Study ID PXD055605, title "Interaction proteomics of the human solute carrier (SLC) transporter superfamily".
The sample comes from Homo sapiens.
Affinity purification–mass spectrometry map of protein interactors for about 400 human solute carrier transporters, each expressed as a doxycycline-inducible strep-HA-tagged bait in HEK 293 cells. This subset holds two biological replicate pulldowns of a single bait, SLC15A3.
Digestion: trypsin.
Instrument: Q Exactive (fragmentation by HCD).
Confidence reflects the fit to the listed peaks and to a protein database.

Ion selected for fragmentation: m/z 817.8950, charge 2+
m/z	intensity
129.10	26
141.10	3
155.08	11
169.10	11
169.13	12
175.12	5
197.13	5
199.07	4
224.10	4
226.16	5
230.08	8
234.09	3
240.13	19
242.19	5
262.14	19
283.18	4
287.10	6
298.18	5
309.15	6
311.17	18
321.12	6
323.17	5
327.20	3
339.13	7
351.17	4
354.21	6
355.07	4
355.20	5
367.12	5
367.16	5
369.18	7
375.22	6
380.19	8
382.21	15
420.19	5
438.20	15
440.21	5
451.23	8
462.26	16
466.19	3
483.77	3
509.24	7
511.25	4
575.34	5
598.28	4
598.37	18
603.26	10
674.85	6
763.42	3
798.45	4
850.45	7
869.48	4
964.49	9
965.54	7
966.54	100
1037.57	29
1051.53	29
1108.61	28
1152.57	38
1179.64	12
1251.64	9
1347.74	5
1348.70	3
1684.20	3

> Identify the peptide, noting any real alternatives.
DNGPVTSNSSTLSLKD
Confidence in the match: 99%

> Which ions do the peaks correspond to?
b2	230.08
y2	262.14
b3	287.10
PVT internal	298.18
GPVT internal	355.20
b4-NH3	367.12
y3	375.22
y4	462.26
b5-NH3	466.19
y5	575.34
y13++	674.85
y7	763.42
y8	850.45
y9	964.49
y10	1051.53
y11	1152.57
y12	1251.64
y13	1348.70